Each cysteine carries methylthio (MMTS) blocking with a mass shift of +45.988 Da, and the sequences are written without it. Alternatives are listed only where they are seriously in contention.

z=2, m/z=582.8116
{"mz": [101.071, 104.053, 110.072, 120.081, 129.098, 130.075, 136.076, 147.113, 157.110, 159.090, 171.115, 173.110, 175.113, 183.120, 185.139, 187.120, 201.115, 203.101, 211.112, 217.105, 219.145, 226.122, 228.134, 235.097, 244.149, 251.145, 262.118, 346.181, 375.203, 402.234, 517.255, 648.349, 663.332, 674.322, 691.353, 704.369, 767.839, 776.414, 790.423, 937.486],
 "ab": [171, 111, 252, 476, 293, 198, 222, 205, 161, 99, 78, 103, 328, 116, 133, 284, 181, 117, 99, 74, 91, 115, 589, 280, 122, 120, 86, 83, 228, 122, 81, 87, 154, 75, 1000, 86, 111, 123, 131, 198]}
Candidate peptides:
* LNFVPQQYR: 0.90
Mods: none
Elemental formula: C54H81N15O14
Calculated mass: 1163.6087 Da
Matched intensity: 44%
Bond coverage: 3 of 8
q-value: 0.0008
Organism: Gallus gallus
Order taken from the database: L1-N2, P5-R9
Ions assigned:
y5	691.353
y5^2	346.181
y6	790.423
y7	937.486
b2	228.134
b3	375.203
y1-H2O	157.110
y5-NH3	674.322
Imm-Q	101.071
Imm-F	120.081
Imm-Y	136.076

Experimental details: The specimen is from Gallus gallus. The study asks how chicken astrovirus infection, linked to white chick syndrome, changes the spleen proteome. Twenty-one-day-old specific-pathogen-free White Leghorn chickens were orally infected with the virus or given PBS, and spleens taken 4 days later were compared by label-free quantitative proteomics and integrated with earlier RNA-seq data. Conditions of this sample: strain: specific-pathogen-free White Leghorn; material: spleen; time: 4 days post-infection. Proteins were cut into peptides with trypsin. The instrument used was Q Exactive.